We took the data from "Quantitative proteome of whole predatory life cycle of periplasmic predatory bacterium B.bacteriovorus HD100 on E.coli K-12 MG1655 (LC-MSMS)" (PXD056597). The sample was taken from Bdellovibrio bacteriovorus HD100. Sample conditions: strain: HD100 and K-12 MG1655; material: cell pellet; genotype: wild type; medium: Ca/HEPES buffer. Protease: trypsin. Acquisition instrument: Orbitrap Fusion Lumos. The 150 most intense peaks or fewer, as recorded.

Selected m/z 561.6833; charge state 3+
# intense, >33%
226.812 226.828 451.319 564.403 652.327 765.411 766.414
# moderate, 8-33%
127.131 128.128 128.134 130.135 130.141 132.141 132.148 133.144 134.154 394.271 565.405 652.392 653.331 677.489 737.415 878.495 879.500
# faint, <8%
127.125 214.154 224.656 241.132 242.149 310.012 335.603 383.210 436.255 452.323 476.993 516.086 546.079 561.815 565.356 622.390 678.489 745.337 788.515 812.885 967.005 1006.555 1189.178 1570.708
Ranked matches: {"[+304.2071]-MTDLLQLLK[+304.2071]": "99%"}
PTMs: a TMTpro tag on the N-terminus and a TMTpro tag on K9
Elemental formula: C64[13C]14H137N13[15N]4O20S
Precursor error: -1.0 ppm
Explained intensity: 75%
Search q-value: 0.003
Source protein: ATP-dependent DNA helicase RecQ (recQ, Q6MP76)
Protein's organism: Bdellovibrio bacteriovorus
Order taken from the database: T2-D3
Fragment annotation:
* 127.125 = reporter ion
* 127.131 = reporter ion
* 128.128 = reporter ion
* 128.134 = reporter ion
* 130.135 = reporter ion
* 130.141 = reporter ion
* 132.141 = reporter ion
* 132.148 = reporter ion
* 133.144 = reporter ion
* 134.154 = reporter ion
* 214.154 = LQ-CO internal
* 242.149 = LQ internal
* 436.255 = b1
* 451.319 = y1
* 452.323 = y1 M+1
* 564.403 = y2
* 565.356 = y7-NH3++
* 565.405 = y2 M+1
* 652.327 = b3
* 653.331 = b3 M+1
* 677.489 = y3
* 678.489 = y3 M+1
* 737.415 = a4
* 765.411 = b4
* 766.414 = b4 M+1
* 788.515 = y4-NH3
* 878.495 = b5
* 879.500 = b5 M+1
* 1006.555 = b6